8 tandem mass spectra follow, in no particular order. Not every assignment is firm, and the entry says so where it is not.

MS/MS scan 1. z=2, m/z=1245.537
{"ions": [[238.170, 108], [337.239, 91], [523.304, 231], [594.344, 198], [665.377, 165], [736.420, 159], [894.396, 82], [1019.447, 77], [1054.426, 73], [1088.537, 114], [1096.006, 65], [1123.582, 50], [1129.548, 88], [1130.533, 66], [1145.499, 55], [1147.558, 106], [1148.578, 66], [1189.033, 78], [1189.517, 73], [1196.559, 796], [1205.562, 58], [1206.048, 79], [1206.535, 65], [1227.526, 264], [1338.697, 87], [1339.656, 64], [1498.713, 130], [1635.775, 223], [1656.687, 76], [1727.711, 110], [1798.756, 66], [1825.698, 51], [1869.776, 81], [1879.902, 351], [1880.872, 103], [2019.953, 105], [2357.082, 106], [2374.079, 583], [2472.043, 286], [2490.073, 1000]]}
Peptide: SNGGGAS[Phospho]PFHC[Carbamidomethyl]GGTGSGSVAAAGEVSK[Label:2H(4)], more likely than not / S[Phospho]NGGGASPFHC[Carbamidomethyl]GGTGSGSVAAAGEVSK[Label:2H(4)], less likely
The site of the modification is ambiguous.
Protein: Zinc finger protein 608 (ZNF608, Q9ULD9)
Fragment annotation (top candidate):
m/z 2490.073: p
m/z 1196.559: p-H3PO4²⁺
m/z 1879.902: y20
m/z 523.304: y5
m/z 1635.775: y18
m/z 594.344: y6
m/z 665.377: y7
m/z 736.420: y8
m/z 1498.713: y17
m/z 1727.711: b20-H3PO4
m/z 238.170: y2
m/z 2019.953: y22-H3PO4
m/z 337.239: y3
m/z 894.396: b10-H3PO4
m/z 1656.687: b19-H3PO4
m/z 1054.426: b11-H3PO4
m/z 1798.756: b21-H3PO4
m/z 1096.006: y25-H3PO4²⁺
m/z 1825.698: b20
m/z 1123.582: y13

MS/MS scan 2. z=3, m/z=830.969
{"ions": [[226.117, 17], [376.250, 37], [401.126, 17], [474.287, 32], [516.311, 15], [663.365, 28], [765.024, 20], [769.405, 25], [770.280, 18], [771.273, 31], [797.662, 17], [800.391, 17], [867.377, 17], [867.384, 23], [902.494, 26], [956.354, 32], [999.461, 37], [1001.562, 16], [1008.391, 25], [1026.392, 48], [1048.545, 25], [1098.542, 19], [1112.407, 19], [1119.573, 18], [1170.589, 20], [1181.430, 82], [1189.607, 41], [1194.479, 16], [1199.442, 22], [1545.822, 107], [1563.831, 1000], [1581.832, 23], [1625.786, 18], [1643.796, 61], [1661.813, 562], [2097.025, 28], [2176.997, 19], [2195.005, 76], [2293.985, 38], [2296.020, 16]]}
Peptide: DGDHVC[Carbamidomethyl]SPTGPASSS[Phospho]GEDDDEDR[Label:13C(6)], about even / DGDHVC[Carbamidomethyl]SPTGPASS[Phospho]SGEDDDEDR[Label:13C(6)], less likely / DGDHVC[Carbamidomethyl]SPTGPAS[Phospho]SSGEDDDEDR[Label:13C(6)], less likely
The site of the modification is ambiguous.
Protein: Phospholipase DDHD1 (DDHD1, Q8NEL9)
Fragment annotation (top candidate):
m/z 1026.392: b10
m/z 956.354: y8
m/z 771.273: b7
m/z 1008.391: b10-H2O
m/z 1199.442: y11-H3PO4
m/z 1112.407: y10-H3PO4
m/z 770.280: y6
m/z 1194.479: b12

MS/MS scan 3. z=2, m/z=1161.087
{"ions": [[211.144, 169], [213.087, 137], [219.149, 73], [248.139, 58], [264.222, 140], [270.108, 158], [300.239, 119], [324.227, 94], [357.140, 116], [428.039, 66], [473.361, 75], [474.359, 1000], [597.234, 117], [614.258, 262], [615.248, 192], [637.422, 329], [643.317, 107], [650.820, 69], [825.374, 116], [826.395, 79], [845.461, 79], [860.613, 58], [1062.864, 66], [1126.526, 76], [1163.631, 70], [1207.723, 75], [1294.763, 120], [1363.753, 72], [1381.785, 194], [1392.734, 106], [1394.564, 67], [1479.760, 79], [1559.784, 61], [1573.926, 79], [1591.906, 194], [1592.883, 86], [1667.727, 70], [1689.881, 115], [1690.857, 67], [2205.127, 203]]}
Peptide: QFSGPDPLSSTSSS[Phospho]LLYPLIK[Label:2H(4)], less likely / QFSGPDPLSSTS[Phospho]SSLLYPLIK[Label:2H(4)], less likely / QFSGPDPLSSTSS[Phospho]SLLYPLIK[Label:2H(4)], less likely / QFSGPDPLSST[Phospho]SSSLLYPLIK[Label:2H(4)], less likely
The site of the modification is ambiguous.
Protein: Bone morphogenetic protein receptor type-2 (BMPR2, Q13873)
Fragment annotation (top candidate):
m/z 474.359: y4
m/z 637.422: y5
m/z 614.258: b6-H2O
m/z 1381.785: y13-H3PO4
m/z 211.144: PL internal
m/z 270.108: GPD internal
m/z 264.222: y2
m/z 213.087: PD internal
m/z 1294.763: y12-H3PO4
m/z 357.140: SGPD internal
m/z 825.374: b8-NH3
m/z 1392.734: y12
m/z 324.227: PLI internal
m/z 1479.760: y13
m/z 845.461: y15²⁺
m/z 1207.723: y11-H3PO4
m/z 1667.727: b16-NH3
m/z 248.139: a2

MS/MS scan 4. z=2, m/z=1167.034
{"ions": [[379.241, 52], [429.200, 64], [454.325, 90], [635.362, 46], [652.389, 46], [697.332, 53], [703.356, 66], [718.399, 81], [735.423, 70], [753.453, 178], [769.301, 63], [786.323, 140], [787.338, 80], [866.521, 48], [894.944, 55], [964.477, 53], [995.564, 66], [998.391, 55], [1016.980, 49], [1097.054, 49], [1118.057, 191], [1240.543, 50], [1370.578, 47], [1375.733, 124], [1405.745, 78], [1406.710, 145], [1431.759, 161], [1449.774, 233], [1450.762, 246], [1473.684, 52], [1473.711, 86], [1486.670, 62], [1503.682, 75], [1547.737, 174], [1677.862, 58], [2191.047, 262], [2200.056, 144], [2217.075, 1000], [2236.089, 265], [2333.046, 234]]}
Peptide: AIEDEGGNPDEIEITS[Phospho]EGNK[Label:2H(4)]K[Label:2H(4)], more likely than not / AIEDEGGNPDEIEIT[Phospho]SEGNK[Label:2H(4)]K[Label:2H(4)], less likely
The site of the modification is ambiguous.
Protein: Scaffold attachment factor B1 (SAFB, Q15424)
Fragment annotation (top candidate):
m/z 2333.046: p
m/z 1449.774: y13-H3PO4
m/z 1118.057: p-H3PO4²⁺
m/z 1547.737: y13
m/z 786.323: b8
m/z 454.325: y4
m/z 995.564: y9-H3PO4
m/z 429.200: b4
m/z 769.301: b8-NH3
m/z 1677.862: y16-H3PO4
m/z 998.391: b10
m/z 964.477: y8
m/z 697.332: PDEIEI internal
m/z 1240.543: b12
m/z 866.521: y8-H3PO4
m/z 652.389: y6-H3PO4

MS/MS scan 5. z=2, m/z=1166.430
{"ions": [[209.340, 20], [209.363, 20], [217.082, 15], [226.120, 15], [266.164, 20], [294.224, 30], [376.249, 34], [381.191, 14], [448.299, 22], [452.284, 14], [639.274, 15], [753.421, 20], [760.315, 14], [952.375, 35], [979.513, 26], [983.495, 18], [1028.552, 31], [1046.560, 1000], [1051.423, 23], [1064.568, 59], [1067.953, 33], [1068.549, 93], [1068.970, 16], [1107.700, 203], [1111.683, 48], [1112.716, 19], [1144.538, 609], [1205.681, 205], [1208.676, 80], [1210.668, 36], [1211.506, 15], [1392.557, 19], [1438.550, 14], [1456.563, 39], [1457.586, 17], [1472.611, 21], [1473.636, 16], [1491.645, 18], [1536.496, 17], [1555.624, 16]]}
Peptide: FGESEEVEM[Oxidation]EVES[Phospho]DEEDDK[Label:2H(4)], highly likely
Elemental formula: C90H131[2H]4N20O48PS; Calculated mass: 2330.8447 Da; Share of listed intensity explained: 7%; Cleavages seen: 3 of 18; Protein: Splicing factor 3A subunit 1 (SF3A1, Q15459)
Fragment annotation:
m/z 1456.563: y12-H3PO4
m/z 952.375: y8-H3PO4
m/z 1051.423: y9-H3PO4
m/z 266.164: y2
m/z 1536.496: y12-H2O
m/z 1555.624: y13-H3PO4
m/z 639.274: y5
m/z 381.191: y3
m/z 760.315: b7-H2O

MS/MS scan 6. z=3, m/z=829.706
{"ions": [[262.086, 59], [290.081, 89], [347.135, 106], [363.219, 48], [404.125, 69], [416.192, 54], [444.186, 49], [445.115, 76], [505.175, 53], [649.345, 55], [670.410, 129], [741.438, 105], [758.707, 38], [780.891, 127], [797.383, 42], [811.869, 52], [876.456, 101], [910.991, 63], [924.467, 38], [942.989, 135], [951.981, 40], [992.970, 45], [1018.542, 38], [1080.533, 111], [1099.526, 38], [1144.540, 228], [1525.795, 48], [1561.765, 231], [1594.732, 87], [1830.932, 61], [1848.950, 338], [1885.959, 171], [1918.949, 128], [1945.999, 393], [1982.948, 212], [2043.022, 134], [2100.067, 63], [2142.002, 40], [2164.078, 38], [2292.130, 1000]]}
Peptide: C[Carbamidomethyl]ENTPLIGR[Label:13C(6)]ES[Phospho]PPPSYTSSM[Oxidation]R[Label:13C(6)], more likely than not
Fragment annotation:
m/z 1561.765: y14-H3PO4
m/z 1144.540: y10
m/z 1982.948: y17
m/z 942.989: y17-H3PO4²⁺
m/z 1918.949: y17-CH4SO
m/z 290.081: b2
m/z 404.125: b3
m/z 2100.067: y19-H3PO4
m/z 262.086: a2
m/z 505.175: b4
m/z 1099.526: y19²⁺

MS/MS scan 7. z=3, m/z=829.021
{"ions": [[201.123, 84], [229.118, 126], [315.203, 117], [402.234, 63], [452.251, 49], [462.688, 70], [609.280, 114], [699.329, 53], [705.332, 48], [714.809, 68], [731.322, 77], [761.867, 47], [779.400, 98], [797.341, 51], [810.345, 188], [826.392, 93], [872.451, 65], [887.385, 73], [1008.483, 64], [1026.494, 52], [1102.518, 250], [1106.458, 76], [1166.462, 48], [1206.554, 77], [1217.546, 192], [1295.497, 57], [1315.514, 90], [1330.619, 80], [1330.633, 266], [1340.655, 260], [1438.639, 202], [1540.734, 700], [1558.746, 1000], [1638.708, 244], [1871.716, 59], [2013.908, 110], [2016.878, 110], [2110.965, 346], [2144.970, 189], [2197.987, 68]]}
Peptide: NQKN[Deamidated]KPGPNIES[Phospho]GNEDDDASFK, about even / N[Deamidated]QKNKPGPNIES[Phospho]GNEDDDASFK, less likely / NQ[Deamidated]KNKPGPNIES[Phospho]GNEDDDASFK, less likely
Protein: Eukaryotic translation initiation factor 5B (EIF5B, O60841)
Fragment annotation (top candidate):
m/z 2144.970: y20-H3PO4
m/z 810.345: y15-H3PO4²⁺
m/z 2016.878: y19-H3PO4
m/z 887.385: y17-H3PO4²⁺
m/z 714.809: b13-NH3²⁺
m/z 1871.716: y17
m/z 1295.497: y12-H3PO4
m/z 797.341: y7
m/z 452.251: y4
m/z 1166.462: y11-H3PO4

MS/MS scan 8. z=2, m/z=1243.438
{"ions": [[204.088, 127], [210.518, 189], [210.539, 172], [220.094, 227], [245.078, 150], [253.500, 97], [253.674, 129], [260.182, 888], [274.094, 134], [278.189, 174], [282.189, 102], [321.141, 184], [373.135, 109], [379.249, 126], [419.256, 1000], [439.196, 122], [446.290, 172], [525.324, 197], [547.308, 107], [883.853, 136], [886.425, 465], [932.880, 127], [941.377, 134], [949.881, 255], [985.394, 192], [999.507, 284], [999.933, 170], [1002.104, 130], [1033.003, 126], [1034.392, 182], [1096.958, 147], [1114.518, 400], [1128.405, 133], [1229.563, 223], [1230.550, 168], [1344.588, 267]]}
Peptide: R[Label:13C(6)]PPPAMDDLDDDS[Phospho]DS[Phospho]ADDATSN, highly likely / R[Label:13C(6)]PPPAMDDLDDDSDS[Phospho]ADDAT[Phospho]SN, less likely
The site of the modification is ambiguous.
Elemental formula: C84[13C]6H140N26O50P2S; Calculated mass: 2484.8609 Da; Share of listed intensity explained: 38%; Cleavages seen: 8 of 21; Protein: Putative protein PTGES3L (PTGES3L, E9PB15)
Fragment annotation (top candidate):
m/z 260.182: b2
m/z 886.425: b8
m/z 999.507: b9
m/z 1344.588: b12
m/z 220.094: y2
m/z 1229.563: b11
m/z 525.324: b5
m/z 321.141: y3
m/z 1034.392: b19-H3PO4²⁺
m/z 373.135: ADDA internal

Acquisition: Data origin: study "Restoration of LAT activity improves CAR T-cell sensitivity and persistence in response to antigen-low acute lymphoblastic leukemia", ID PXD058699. Taxonomy: Homo sapiens. Digestion of the proteins employed trypsin. The spectra were recorded on Q Exactive HF-X. Processing: isotope clusters collapsed and converted to charge 1; other peaks left as measured.